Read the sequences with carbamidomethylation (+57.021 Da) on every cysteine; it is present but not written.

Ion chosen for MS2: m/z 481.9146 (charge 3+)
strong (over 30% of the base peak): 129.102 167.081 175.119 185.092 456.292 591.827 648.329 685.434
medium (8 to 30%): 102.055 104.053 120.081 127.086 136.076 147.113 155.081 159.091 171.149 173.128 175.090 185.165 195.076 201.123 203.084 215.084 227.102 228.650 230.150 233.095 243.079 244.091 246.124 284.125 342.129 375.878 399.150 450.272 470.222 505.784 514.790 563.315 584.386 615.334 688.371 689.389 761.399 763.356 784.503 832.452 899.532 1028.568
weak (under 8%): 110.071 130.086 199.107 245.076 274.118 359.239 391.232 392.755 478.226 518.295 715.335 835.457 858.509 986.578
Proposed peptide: KIEFPNPNEEAR (prob. 90%)
PTMs: none; Formula: C63H98N18O21; Calculated monoisotopic mass: 1442.7154 Da
Fragment annotation:
y1+ +R	175.119
y6+	715.335
b4+	518.295
E immonium	102.055
F immonium	120.081

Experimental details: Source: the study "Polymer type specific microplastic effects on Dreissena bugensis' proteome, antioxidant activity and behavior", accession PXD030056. The sample was taken from Dreissena rostriformis bugensis. Sample details: material: digestive gland. The sample was digested using trypsin. The experiment used Q Exactive HF-X as its mass spectrometer.